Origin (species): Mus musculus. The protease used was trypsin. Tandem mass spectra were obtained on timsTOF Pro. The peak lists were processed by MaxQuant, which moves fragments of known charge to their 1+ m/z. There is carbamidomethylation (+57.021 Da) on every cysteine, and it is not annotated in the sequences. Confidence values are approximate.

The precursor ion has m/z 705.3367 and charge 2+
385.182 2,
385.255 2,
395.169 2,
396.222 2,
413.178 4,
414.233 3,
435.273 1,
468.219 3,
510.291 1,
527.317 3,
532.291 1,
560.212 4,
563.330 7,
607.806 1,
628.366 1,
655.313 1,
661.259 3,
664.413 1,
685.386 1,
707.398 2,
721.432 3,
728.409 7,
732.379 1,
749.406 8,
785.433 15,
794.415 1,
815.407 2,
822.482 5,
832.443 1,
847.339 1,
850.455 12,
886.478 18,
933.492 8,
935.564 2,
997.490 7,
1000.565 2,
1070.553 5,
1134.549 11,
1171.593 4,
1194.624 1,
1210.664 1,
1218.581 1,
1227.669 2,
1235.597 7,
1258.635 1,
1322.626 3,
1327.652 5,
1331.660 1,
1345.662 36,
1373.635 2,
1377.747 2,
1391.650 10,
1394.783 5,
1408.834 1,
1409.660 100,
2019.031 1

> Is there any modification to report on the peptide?
Yes, it is modified: oxidation on M5.

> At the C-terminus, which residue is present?
That is arginine (R).

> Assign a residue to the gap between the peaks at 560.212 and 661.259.
The difference is 101.047, which corresponds to threonine (T), residue mass 101.048.

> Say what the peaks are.
1409.660 -> parent | 850.455 -> y7 | 1134.549 -> y9 | 749.406 -> y6 | 933.492 -> y8-CH4SO | 1235.597 -> y10 | 563.330 -> y5 | 997.490 -> y8 | 1070.553 -> y9-CH4SO | 560.212 -> b5 | 1171.593 -> y10-CH4SO | 413.178 -> b4 | 661.259 -> b6 | 1322.626 -> y11 | 385.182 -> a4 | 395.169 -> b4-H2O | 832.443 -> y7-H2O | 1218.581 -> y10-NH3 | 1258.635 -> y11-CH4SO | 847.339 -> b7 | 732.379 -> y6-NH3 | 435.273 -> y3

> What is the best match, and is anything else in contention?
SSTHM[+15.9949]TWGALFR
Posterior probability: 99%